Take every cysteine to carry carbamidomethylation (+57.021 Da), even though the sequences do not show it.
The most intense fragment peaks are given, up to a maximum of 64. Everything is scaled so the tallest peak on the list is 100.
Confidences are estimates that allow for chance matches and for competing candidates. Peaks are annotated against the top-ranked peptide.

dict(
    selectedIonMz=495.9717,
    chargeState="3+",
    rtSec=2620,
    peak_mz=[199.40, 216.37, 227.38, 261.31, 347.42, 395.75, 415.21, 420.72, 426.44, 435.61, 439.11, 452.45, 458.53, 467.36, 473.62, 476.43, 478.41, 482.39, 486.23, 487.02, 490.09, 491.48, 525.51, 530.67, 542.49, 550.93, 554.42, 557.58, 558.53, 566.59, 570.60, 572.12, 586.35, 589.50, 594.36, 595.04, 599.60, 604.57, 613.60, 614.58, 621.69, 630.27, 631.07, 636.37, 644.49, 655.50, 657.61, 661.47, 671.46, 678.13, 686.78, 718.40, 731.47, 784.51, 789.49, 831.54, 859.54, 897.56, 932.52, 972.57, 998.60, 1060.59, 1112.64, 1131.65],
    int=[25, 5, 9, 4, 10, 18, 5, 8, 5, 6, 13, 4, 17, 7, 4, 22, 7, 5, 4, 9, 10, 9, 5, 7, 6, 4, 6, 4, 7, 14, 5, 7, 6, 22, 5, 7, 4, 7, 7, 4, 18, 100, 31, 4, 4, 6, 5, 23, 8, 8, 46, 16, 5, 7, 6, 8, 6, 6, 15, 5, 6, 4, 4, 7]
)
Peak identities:
| m/z | ion |
|---|---|
| 347.42 | y3 +ATR |
| 476.43 | y4 +E |
| 589.50 | y5 +I |
| 718.40 | y6 +E |
| 831.54 | y7 +L |
| 932.52 | y8 +T |
| 1131.65 | y10 +AK |
| 566.59 | y10++ |
| 630.27 | y11++ +K |
| 420.72 | y11+++ |
| 686.78 | y12++ +L |
| 227.38 | b2 +LL |
| 426.44 | b4 +KA |
| 554.42 | b5 +K |
| 655.50 | b6 +T |
| 570.60 | b10++ |
| 621.69 | y11-H2O++ |
| 678.13 | y12-H2O++ |
| 199.40 | a2 |
| 490.09 | precursor-H2O+++ |
Peptide: LLKAKTLEIEATR [0.99]
PTMs: none | Calculated monoisotopic mass: 1484.8926 Da | Matched intensity: 53% | Backbone bonds with an ion: 10 of 12 | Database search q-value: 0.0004 | Neutral mass: 1484.893 Da | Order taken from the database: A11-R13

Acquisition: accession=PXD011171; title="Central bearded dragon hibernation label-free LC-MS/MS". The sample under study is from Pogona vitticeps. Proteolytic enzyme: trypsin. MS instrument: Orbitrap Fusion Lumos. Fragment masses are of low resolution, good to about 0.5 m/z.